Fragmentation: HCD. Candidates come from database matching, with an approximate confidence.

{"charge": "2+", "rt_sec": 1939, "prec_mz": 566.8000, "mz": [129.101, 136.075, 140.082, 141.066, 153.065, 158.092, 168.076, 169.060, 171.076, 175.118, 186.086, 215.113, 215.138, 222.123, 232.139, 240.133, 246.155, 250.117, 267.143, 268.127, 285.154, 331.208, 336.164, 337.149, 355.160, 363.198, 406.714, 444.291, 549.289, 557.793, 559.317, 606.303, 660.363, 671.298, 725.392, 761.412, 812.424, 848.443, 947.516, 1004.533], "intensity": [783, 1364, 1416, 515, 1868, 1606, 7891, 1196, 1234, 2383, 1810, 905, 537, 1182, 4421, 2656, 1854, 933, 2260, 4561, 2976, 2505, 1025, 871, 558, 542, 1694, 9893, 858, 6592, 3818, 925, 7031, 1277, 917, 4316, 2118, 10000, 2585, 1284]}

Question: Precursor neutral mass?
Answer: Neutral mass = 2 × (m/z − 1.00728) = 1131.585 Da.

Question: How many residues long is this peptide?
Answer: 11 amino acid residues.

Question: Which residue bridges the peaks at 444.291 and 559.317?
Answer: It works out to 115.026, which fits aspartate (D) (residue mass 115.027).

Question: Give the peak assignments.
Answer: 175.118 y1 +R | 232.139 y2 +G | 331.208 y3 +V | 444.291 y4 +L | 559.317 y5 +D | 660.363 y6 +T | 761.412 y7 +T | 848.443 y8 +S | 947.516 y9 +V | 1004.533 y10 +G | 186.086 b2 +QG | 285.154 b3 +V | 215.113 y2-NH3 | 168.076 b2-H2O | 169.060 b2-NH3 | 267.143 b3-H2O | 268.127 b3-NH3 | 355.160 b4-NH3 | 671.298 b7-H2O | 158.092 a2 | 557.793 parent-H2O^2

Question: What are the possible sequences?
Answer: QGVSTTDLVGR
Estimated confidence: 99%

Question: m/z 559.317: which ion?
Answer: The annotation at m/z 559.317 is y5, which stands for the last 5 residues (DLVGR), charge 1+.

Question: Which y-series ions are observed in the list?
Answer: y1, y2, y3, y4, y5, y6, y7, y8, y9 and y10.

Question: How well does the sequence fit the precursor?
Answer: The m/z should be 566.8015 in theory, so the error is -2.6 ppm.